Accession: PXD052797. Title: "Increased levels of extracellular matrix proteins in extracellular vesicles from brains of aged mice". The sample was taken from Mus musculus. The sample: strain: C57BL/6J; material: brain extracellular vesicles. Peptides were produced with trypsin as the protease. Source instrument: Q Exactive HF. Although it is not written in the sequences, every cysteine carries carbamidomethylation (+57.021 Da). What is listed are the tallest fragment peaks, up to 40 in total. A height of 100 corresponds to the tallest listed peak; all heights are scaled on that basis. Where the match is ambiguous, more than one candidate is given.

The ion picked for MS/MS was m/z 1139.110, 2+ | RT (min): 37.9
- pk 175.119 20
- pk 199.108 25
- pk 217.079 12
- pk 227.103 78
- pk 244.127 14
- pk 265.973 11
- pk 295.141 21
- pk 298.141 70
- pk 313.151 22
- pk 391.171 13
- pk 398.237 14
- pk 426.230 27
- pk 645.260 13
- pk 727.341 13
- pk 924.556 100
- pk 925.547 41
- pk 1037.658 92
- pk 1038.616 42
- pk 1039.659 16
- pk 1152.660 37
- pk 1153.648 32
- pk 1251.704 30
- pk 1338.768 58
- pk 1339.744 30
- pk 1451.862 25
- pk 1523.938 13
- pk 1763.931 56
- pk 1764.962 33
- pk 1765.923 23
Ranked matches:
1. SEPEAPGSALSVDLPGLLGQLAR, very likely
Elemental formula: C99H165N27O34
Share of listed intensity explained: 47%
Backbone bonds with an ion: 7 of 22
Protein: Extended synaptotagmin-2 (Esyt2, Q3TZZ7)
Residues: 20-42
Species: Mus musculus
What each peak is:
175.12 → y1
217.08 → b2
298.14 → internal PEA
313.15 → internal APGS
426.23 → internal PGSAL
924.56 → y9
1037.66 → y10
1152.66 → y11
1338.77 → y13
1451.86 → y14